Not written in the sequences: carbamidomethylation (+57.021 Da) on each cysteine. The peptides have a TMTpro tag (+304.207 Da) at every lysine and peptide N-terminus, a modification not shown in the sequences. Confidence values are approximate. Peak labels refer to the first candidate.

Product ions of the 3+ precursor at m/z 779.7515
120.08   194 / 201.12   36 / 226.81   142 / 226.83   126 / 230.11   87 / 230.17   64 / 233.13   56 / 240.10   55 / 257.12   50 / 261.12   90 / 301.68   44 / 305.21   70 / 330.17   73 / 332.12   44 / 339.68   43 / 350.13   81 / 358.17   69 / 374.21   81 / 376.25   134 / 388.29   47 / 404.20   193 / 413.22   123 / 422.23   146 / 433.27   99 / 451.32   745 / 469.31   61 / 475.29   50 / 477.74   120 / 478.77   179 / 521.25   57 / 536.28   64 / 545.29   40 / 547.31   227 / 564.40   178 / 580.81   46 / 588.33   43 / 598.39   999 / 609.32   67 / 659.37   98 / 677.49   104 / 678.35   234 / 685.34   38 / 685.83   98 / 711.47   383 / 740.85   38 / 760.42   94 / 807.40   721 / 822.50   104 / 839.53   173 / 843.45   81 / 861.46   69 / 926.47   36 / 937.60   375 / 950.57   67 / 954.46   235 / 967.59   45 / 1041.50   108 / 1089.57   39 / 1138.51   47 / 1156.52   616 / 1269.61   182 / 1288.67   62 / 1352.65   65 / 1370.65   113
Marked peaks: 120.08 = Imm-F, 230.11 = internal-TQ, 257.12 = internal-QQ, 305.21 = whole tag, 330.17 = internal-DLT, 332.12 = internal-FSD-H2O, 350.13 = internal-FSD, 358.17 = internal-TQQ, 433.27 = b1, 451.32 = y1, 547.31 = b2, 598.39 = y2, 678.35 = b3, 711.47 = y3, 807.40 = b4, 822.50 = y4-NH3, 839.53 = y4, 926.47 = a5, 950.57 = y5-NH3, 954.46 = b5, 967.59 = y5, 1041.50 = b6, 1138.51 = b7-H2O, 1156.52 = b7, 1269.61 = b8, 1352.65 = b9-H2O, 1370.65 = b9
Call: QNMEFSDLTQQLFK
Estimated probability: 0.99
Precursor error: -0.2 ppm | Cleavages seen: 13 of 13 | Protein's organism: Bdellovibrio bacteriovorus | Precursor neutral mass: 2336.233 Da

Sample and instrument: The sample analysed here came from Bdellovibrio bacteriovorus HD100. Proteins were cut into peptides with trypsin. Which instrument? Orbitrap Fusion Lumos.